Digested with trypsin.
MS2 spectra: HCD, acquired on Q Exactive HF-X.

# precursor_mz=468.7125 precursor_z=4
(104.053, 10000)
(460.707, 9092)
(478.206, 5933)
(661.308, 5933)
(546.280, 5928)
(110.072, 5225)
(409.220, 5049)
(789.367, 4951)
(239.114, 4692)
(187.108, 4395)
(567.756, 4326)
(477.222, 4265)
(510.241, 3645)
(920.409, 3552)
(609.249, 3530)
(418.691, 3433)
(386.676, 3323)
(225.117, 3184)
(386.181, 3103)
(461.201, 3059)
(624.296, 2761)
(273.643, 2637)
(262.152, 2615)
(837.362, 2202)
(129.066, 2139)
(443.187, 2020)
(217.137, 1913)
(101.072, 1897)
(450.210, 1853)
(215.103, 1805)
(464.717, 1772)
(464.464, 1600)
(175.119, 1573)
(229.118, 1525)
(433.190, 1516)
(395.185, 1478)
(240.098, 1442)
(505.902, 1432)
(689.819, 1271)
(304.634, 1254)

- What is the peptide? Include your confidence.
  1. (-17.03)-QQTHM(+15.99)LDVMQDHFSR - 99%

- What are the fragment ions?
  175.119 [y1 +R] | 262.152 [y2 +S] | 409.220 [y3 +F] | 546.280 [y4 +H] | 273.643 [y4 2+] | 661.308 [y5 +D] | 789.367 [y6 +Q] | 395.185 [y6 2+] | 920.409 [y7 +M] | 460.707 [y7 2+] | 510.241 [y8 2+ +V] | 567.756 [y9 2+ +D] | 624.296 [y10 2+ +L] | 240.098 [b2 +(-17.03)-QQ] | 478.206 [b4 +TH] | 386.181 [y6-H2O 2+] | 386.676 [y6-NH3 2+] | 450.210 [a4] | 187.108 [int. DV-CO] | 215.103 [int. DV] | 229.118 [int. LD] | 239.114 [int. TH] | 101.072 [Imm-Q] | 104.053 [Imm-M] | 110.072 [Imm-H]

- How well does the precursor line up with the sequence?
  From the calculated m/z, 468.7095, an error of +6.3 ppm follows.

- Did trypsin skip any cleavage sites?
  The peptide contains none.

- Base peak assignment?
  m/z 104.053 corresponds to Imm-M, i.e. the immonium ion of methionine.